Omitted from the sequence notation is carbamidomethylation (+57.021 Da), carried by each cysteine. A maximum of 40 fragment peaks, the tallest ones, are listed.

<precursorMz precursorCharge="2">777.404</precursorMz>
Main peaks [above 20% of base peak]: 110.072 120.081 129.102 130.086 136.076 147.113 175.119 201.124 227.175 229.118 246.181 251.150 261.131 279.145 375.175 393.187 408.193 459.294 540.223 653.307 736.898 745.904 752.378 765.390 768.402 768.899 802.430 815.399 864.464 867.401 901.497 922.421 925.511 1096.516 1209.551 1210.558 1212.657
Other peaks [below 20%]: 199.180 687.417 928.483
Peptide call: [+27.9949]-LHNM[+15.9949]IVDLDNVVK - high
Modified residues: formylation on the N-terminus and oxidation on M4
Calculated mass: 1552.7919 Da
Share of listed intensity explained: 57%
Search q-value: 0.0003
Protein match: MICOS complex subunit Mic60 (Immt, Q8CAQ8)
Residues: 330-342
Protein's organism: Mus musculus
Order not shown by the fragments: L1-H2, L8-D9
Peak annotations: {"y1": 147.113, "y2": 246.181, "y4": 459.294, "y7": 802.430, "y8": 901.497, "b2": 279.145, "b3": 393.187, "b4": 540.223, "b5": 653.307, "b6": 752.378, "b7": 867.401, "b10": 1209.551, "y1-H2O": 129.102, "y1-NH3": 130.086, "b3-H2O": 375.175, "a2": 251.150, "precursor-H2O 2+": 768.402, "int. DL-CO": 201.124, "int. DL": 229.118, "imm(H)": 110.072}

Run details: Origin (species): Mus musculus. Sample conditions: genotype: wild type; material: heart; extract: integral membrane fraction (carbonate-extracted); time: adult. Digested with trypsin.